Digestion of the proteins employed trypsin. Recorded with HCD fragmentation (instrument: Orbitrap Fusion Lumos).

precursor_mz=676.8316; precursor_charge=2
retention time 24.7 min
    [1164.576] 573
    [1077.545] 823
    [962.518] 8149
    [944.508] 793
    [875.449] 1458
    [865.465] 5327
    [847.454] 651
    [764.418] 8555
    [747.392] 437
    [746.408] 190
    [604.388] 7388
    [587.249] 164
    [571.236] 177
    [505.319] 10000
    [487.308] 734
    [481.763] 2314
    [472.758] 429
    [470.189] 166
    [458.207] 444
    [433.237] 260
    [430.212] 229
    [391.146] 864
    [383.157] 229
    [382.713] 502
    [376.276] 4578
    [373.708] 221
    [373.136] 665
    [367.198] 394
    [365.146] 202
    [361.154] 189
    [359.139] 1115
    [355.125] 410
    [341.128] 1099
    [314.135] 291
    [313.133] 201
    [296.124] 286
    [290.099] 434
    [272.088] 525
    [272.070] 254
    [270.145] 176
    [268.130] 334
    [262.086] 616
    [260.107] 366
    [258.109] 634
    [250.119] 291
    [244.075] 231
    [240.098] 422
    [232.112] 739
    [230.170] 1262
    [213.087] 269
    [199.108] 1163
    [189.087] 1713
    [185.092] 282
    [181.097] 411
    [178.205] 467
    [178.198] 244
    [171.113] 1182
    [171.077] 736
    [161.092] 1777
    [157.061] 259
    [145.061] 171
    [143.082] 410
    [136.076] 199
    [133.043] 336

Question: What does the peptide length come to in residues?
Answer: It has 10 residues.

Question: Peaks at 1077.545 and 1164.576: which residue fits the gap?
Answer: The separation is 87.031, consistent with serine (S) at residue mass 87.032.

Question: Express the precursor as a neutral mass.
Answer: Neutral mass = 2 × (m/z − 1.00728) = 1351.649 Da.

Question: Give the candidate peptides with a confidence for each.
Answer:
* TSSDPTC[Carbamidomethyl]VEK[TMT6plex]: 0.99

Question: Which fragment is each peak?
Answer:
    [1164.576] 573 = y8
    [1077.545] 823 = y7
    [962.518] 8149 = y6
    [944.508] 793 = y6-H2O
    [875.449] 1458 = ?
    [865.465] 5327 = y5
    [847.454] 651 = y5-H2O
    [764.418] 8555 = y4
    [747.392] 437 = y4-NH3
    [746.408] 190 = y4-H2O
    [604.388] 7388 = y3
    [587.249] 164 = internal PTC[Carbamidomethyl]VE
    [571.236] 177 = b6-H2O
    [505.319] 10000 = y2
    [487.308] 734 = y2-H2O
    [481.763] 2314 = y6++
    [472.758] 429 = y6-H2O++
    [470.189] 166 = b5-H2O
    [458.207] 444 = internal PTC[Carbamidomethyl]V
    [433.237] 260 = y5++
    [430.212] 229 = ?
    [391.146] 864 = b4
    [383.157] 229 = ?
    [382.713] 502 = ?
    [376.276] 4578 = y1
    [373.708] 221 = ?
    [373.136] 665 = b4-H2O
    [367.198] 394 = ?
    [365.146] 202 = ?
    [361.154] 189 = internal TC[Carbamidomethyl]V
    [359.139] 1115 = internal PTC[Carbamidomethyl]
    [355.125] 410 = ?
    [341.128] 1099 = internal PTC[Carbamidomethyl]-H2O
    [314.135] 291 = internal DPT
    [313.133] 201 = ?
    [296.124] 286 = internal DPT-H2O
    [290.099] 434 = internal SSD
    [272.088] 525 = internal SSD-H2O
    [272.070] 254 = ?
    [270.145] 176 = ?
    [268.130] 334 = ?
    [262.086] 616 = internal TC[Carbamidomethyl]
    [260.107] 366 = internal C[Carbamidomethyl]V
    [258.109] 634 = b3-H2O
    [250.119] 291 = ?
    [244.075] 231 = internal TC[Carbamidomethyl]-H2O
    [240.098] 422 = ?
    [232.112] 739 = internal C[Carbamidomethyl]V-CO
    [230.170] 1262 = whole tag
    [213.087] 269 = internal DP
    [199.108] 1163 = internal PT
    [189.087] 1713 = b2
    [185.092] 282 = internal DP-CO
    [181.097] 411 = internal PT-H2O
    [178.205] 467 = ?
    [178.198] 244 = ?
    [171.113] 1182 = internal PT-CO
    [171.077] 736 = b2-H2O
    [161.092] 1777 = a2
    [157.061] 259 = ?
    [145.061] 171 = ?
    [143.082] 410 = ?
    [136.076] 199 = ?
    [133.043] 336 = immonium C(cam)